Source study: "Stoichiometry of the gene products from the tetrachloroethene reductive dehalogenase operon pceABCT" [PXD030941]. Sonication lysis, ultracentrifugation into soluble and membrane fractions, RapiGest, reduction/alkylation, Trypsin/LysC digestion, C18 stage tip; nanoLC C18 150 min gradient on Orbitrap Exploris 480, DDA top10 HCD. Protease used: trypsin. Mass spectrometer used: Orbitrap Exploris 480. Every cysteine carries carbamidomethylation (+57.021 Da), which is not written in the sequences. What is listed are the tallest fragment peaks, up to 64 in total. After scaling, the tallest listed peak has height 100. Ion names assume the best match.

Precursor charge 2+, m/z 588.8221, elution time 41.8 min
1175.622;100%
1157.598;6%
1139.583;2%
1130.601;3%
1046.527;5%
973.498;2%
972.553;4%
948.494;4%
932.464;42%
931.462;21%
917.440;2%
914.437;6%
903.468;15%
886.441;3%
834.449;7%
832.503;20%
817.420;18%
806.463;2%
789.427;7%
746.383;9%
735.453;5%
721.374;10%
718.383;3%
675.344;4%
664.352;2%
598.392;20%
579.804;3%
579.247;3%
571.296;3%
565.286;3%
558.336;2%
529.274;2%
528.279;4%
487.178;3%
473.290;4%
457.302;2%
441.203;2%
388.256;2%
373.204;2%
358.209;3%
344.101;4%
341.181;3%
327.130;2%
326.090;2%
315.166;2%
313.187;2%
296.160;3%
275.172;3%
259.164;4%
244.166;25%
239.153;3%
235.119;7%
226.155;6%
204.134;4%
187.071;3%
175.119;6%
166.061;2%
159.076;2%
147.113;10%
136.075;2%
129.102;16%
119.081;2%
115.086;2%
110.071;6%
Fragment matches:
- y_1 +K, 147.11
- y_2 +G, 204.13
- y_3 +A, 275.17
- y_4 +I, 388.26
- y_6 +PI, 598.39
- y_7 +H, 735.45
- y_8 +P, 832.50
- b_2 +AD, 187.07
- b_6, 579.25
- y_1-18, 129.10
- b_4-18, 327.13
- a_2, 159.08
- imm(H), 110.07
Peptide call: ADGTPHPIIAGK, very high, 99%
Modified residues: none
Chemical formula: C52H85N15O16
Calculated monoisotopic mass: 1175.6299 Da
Measured neutral mass: 1175.630 Da
Residues whose order the peaks leave open: A1-D2, G3-T4, P7-I8